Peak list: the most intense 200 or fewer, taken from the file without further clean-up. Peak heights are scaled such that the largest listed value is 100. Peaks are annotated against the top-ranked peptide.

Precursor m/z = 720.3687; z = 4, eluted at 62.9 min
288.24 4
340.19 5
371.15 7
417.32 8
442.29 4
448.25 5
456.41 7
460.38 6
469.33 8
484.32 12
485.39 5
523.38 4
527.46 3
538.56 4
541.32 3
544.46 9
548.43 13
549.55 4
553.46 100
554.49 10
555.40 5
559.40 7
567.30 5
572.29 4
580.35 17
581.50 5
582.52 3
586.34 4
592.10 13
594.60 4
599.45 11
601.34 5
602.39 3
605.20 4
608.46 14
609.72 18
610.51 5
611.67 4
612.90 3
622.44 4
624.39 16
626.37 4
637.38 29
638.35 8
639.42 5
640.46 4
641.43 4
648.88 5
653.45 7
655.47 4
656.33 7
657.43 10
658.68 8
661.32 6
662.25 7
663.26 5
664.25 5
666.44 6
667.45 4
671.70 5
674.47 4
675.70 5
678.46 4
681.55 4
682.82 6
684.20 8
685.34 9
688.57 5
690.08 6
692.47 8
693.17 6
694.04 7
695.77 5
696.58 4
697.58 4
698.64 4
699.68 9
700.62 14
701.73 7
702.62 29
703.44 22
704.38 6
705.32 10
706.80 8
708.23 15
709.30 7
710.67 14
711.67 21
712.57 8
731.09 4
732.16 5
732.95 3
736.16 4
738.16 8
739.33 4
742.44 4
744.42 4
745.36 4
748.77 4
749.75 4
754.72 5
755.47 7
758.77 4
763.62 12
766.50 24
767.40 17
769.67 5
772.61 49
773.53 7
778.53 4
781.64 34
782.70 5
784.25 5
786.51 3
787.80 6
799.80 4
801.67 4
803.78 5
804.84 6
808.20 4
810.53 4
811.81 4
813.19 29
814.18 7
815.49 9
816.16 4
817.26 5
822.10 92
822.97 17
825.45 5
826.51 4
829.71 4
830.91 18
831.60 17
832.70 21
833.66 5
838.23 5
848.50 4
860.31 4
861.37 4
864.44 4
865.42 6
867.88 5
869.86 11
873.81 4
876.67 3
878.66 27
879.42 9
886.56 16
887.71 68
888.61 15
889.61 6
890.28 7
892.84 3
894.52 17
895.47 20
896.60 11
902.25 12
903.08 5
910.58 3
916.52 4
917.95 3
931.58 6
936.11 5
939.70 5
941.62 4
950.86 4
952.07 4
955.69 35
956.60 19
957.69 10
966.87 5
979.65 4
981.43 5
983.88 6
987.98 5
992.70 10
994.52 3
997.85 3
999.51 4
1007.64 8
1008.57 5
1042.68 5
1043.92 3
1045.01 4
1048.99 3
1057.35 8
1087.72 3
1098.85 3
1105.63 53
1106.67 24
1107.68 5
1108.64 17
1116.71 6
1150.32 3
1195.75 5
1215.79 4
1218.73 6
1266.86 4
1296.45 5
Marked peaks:
* 288.24 = y2
* 417.32 = y3
* 553.46 = y9++
* 580.35 = y4
* 581.50 = y4 iso1
* 608.46 = b11++
* 637.38 = y5
* 638.35 = y5 iso1
* 700.62 = b13-H2O++
* 766.50 = y6
* 772.61 = b15-H2O++
* 781.64 = b15++
* 822.10 = b16-H2O++
* 830.91 = b16++
* 832.70 = y15++
* 878.66 = b17-H2O++
* 887.71 = b17++
* 895.47 = y7
* 896.60 = y7 iso1
* 992.70 = b19++
* 1105.63 = y9
* 1106.67 = y9 iso1
* 1218.73 = y10
Rank 1: VLVDSDEEKTVTTGSVLPLEEGYELR
Assignment confidence: firm, 98%
Modified residues: none
Chemical formula: C125H204N30O47
Calculated mass: 2877.4495 Da
Explained intensity: 35%
Bond coverage: 10 of 25

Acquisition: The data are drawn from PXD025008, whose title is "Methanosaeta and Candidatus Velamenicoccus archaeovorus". Sample details: run type: fraction series; organism: Methanosaeta and Candidatus Velamenicoccus archaeovorus (enrichment culture); material: cells; medium: methanogenic medium with limonene as carbon source; fraction: gel slice 02. The peptides result from digestion with trypsin. Peptides were fragmented with CID and the spectra were recorded on LTQ Orbitrap Velos. Low-resolution MS/MS; allow 0.5 m/z on fragment masses.